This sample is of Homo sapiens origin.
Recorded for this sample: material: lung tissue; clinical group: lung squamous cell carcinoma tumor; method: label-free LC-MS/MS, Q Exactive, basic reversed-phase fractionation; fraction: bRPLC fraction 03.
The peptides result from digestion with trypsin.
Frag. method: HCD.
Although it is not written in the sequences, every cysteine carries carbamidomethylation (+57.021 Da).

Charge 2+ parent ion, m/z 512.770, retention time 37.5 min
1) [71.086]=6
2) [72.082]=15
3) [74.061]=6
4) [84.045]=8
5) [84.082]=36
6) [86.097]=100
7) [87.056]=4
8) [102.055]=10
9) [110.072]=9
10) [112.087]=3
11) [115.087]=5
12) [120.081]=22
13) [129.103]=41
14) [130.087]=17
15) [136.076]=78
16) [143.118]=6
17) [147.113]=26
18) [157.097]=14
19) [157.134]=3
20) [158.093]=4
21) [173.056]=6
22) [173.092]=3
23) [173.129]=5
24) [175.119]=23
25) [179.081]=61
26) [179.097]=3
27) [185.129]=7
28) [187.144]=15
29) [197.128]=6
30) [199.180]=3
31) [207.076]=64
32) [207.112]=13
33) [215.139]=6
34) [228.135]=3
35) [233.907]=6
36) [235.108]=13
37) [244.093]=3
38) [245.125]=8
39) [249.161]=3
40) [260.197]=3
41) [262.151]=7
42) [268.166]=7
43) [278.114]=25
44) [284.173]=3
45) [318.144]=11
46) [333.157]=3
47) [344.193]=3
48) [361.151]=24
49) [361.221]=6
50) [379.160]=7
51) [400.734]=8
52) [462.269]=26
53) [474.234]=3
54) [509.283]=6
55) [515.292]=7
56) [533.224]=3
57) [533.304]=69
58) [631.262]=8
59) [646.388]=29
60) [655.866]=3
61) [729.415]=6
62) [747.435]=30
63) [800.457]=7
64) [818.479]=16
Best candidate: (+43.01)-YATLATVSR, high, 90%
Modifications: carbamylation on the N-terminus
Matched intensity: 68%
Source protein: Cytoplasmic dynein 1 heavy chain 1 (DYNC1H1, Q14204)
Protein positions: 2350-2358
Protein's organism: Homo sapiens
Fragment ions:
175.119 y1
262.151 y2
361.221 y3
462.269 y4
533.304 y5
646.388 y6
747.435 y7
818.479 y8
207.076 b1
278.114 b2
379.160 b3
158.093 y1-NH3
245.125 y2-NH3
344.193 y3-NH3
515.292 y5-H2O
800.457 y8-H2O
400.734 y8-H2O++
361.151 b3-H2O
474.234 b4-H2O
179.081 a1
157.134 int(LA-CO)
173.092 int(AT)
185.129 int(LA)
187.144 int(TL-CO)
197.128 int(TL-H2O)
215.139 int(TL)
72.082 Imm-V
74.061 Imm-T
86.097 Imm-L/I
112.087 Imm-R-NH3
136.076 Imm-Y